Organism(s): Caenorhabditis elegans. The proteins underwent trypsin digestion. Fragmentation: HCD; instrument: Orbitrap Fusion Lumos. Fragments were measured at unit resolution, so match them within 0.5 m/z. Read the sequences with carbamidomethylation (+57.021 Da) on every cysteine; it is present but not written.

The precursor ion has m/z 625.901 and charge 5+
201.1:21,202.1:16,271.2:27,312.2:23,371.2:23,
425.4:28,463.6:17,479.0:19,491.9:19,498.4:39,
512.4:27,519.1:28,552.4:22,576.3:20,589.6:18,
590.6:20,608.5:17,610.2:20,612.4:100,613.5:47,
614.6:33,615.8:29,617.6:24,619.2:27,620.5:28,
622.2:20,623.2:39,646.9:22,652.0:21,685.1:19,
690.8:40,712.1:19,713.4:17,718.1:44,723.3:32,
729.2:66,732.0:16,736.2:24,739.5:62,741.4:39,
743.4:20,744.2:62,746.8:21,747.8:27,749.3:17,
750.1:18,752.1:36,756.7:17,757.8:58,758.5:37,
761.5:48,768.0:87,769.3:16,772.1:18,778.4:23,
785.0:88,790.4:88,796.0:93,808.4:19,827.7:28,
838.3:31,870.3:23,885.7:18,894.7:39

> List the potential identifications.
  NRLNNENSDLNRSLEEMDNQLNSLHR (near certain)

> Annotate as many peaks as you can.
b2+	271.2
y2+	312.2
b6++	371.2
y3+	425.4
b4+	498.4
y4+	512.4
b5+	612.4
b5+ M+1	613.5
y17+++	690.8
a6+	713.4
y6+	739.5
b6+	741.4
y12++	743.4
y19+++	757.8
y20+++	796.0
b15++	885.7

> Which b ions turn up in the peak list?
b2, b4, b5, b6 and b15.

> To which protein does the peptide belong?
Myosin-3 (myo-3, P12844), residues 1291 to 1316.

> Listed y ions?
y2, y3, y4, y6, y12, y17, y19 and y20.